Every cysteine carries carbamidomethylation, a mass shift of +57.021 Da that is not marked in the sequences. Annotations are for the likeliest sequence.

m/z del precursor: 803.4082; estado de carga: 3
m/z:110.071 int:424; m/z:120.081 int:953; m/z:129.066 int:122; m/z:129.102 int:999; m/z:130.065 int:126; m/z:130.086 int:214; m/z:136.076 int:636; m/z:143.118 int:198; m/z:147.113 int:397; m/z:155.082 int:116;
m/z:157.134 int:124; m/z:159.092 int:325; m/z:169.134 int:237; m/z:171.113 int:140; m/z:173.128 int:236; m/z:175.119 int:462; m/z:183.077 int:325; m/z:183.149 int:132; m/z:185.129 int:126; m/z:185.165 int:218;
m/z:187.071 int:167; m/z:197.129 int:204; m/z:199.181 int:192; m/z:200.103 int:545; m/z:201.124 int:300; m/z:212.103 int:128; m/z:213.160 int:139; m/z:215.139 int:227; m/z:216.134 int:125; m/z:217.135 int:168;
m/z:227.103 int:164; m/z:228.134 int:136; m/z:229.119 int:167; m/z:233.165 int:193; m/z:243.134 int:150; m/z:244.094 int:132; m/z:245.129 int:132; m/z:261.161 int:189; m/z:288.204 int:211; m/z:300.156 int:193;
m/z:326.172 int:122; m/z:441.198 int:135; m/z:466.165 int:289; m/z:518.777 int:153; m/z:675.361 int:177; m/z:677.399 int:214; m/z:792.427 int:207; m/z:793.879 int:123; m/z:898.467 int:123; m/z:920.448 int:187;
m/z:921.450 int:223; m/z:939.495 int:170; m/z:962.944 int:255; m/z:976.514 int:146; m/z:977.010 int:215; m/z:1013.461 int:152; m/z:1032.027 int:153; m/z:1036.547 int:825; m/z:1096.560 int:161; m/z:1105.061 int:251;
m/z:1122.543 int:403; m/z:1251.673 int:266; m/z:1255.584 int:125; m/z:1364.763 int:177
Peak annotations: 175.119 (y1), 288.204 (y2), 677.399 (y5), 792.427 (y6), 939.495 (y7), 1036.547 (y8), 518.777 (y8++), 1251.673 (y10), 1364.763 (y11), 898.467 (y14++), 976.514 (y16++), 1105.061 (y18++), 200.103 (b2), 441.198 (b8++), 1032.027 (y17-NH3++), 183.077 (b2-NH3), 173.128 (int IS-CO), 201.124 (int IS), 215.139 (int EL-CO), 216.134 (int SK), 217.135 (int PF-CO), 229.119 (int DL), 233.165 (int LF-CO), 243.134 (int EL), 245.129 (int PF), 261.161 (int LF), 110.071 (Imm-H), 120.081 (Imm-F), 136.076 (Imm-Y), 977.010 (y16++ M+1)
Proposed peptide: AQEQGVMHYISKPFDLFELR, 0.99
Modifications: none | Molecular formula: C110H166N28O31S | Monoisotopic mass: 2407.1995 Da | Precursor error: +1.4 ppm | Intensity explained: 54% | Backbone bonds with an ion: 12 of 19 | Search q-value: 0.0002 | Observed mass: 2407.203 Da | Order not fixed by the main ion series: A1-Q2, E3-Q4, G5-V6, M7-H8, S11-K12, L16-E18

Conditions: Protein cleavage by trypsin. MS instrument: Orbitrap Exploris 480 | fragmentation: HCD.